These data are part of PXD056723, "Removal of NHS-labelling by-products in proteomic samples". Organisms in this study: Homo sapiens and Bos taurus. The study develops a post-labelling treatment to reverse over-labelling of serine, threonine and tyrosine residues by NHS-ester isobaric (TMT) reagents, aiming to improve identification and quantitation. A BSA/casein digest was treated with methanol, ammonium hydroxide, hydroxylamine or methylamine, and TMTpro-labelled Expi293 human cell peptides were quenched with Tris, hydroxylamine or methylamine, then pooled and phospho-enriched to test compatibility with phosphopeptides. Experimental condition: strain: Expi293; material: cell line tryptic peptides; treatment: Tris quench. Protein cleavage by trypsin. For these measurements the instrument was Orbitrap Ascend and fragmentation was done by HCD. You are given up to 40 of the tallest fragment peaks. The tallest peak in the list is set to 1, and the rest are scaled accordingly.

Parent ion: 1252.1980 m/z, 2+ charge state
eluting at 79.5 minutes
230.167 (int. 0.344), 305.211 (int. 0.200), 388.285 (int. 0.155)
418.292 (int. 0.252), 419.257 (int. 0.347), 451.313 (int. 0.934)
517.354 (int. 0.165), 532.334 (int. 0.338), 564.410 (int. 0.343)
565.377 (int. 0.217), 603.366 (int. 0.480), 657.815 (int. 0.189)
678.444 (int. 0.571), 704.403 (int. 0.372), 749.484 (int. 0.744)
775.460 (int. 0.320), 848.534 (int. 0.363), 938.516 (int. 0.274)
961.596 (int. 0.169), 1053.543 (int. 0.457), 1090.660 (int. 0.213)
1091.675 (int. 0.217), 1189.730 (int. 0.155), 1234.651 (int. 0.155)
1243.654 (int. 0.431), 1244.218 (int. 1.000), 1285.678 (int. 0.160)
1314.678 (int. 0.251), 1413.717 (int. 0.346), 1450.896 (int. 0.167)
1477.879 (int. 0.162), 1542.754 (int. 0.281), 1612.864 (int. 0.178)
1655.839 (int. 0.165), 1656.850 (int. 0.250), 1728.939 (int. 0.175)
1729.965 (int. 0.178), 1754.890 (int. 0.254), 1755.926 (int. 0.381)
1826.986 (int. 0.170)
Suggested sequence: (+304.21)-NLATAYDNFVELVANLK(+304.21)
Match probability: 99%
Modifications: a TMTpro tag on the N-terminus and a TMTpro tag on K17
Molecular formula: C102[13C]14H185N23[15N]4O33
Calculated mass: 2502.3979 Da
Mass error: -6.6 ppm
Explained intensity: 60%
Bond coverage: 14 of 16
Taxon: Homo sapiens
Measured neutral mass: 2502.381 Da
Identified fragments: 305.211 [whole tag]; 419.257 [b1]; 451.313 [y1]; 532.334 [b2]; 564.410 [y2]; 603.366 [b3]; 678.444 [y3]; 749.484 [y4]; 775.460 [b5]; 848.534 [y5]; 938.516 [b6]; 1053.543 [b7]; 1090.660 [y7]; 1189.730 [y8]; 1314.678 [b9]; 1413.717 [b10]; 1542.754 [b11]; 1655.839 [b12]; 1656.850 [b12 isotope]; 1728.939 [y12]; 1754.890 [b13]